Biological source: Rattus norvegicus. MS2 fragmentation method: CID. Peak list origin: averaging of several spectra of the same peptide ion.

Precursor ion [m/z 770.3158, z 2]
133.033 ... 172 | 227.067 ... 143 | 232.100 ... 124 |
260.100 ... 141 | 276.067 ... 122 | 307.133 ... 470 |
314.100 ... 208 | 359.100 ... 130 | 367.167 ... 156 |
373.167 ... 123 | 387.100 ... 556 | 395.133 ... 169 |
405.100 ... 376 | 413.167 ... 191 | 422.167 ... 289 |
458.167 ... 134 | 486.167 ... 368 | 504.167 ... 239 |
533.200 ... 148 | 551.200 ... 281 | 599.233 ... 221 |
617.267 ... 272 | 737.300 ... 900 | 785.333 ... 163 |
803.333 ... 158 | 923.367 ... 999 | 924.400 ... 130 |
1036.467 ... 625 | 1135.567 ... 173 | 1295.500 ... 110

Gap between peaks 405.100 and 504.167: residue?
The gap comes to 99.067. The residue that fits is valine (V), residue mass 99.068.

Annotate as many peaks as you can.
ion	m/z
y2	307.133
y3	422.167
y4	551.200
y5	737.300
y6	923.367
y7	1036.467
y8	1135.567
y9	1295.500
b3	405.100
b4	504.167
b5	617.267
b6	803.333
y4-H2O	533.200
b2-H2O	227.067
b3-H2O	387.100
b4-H2O	486.167
b5-H2O	599.233
b6-H2O	785.333
internal C[+57.0215]V	260.100
internal DC[+57.0215]	276.067
internal WW	373.167

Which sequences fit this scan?
* EDC[+57.0215]VLWWEDC[+57.0215]K	99%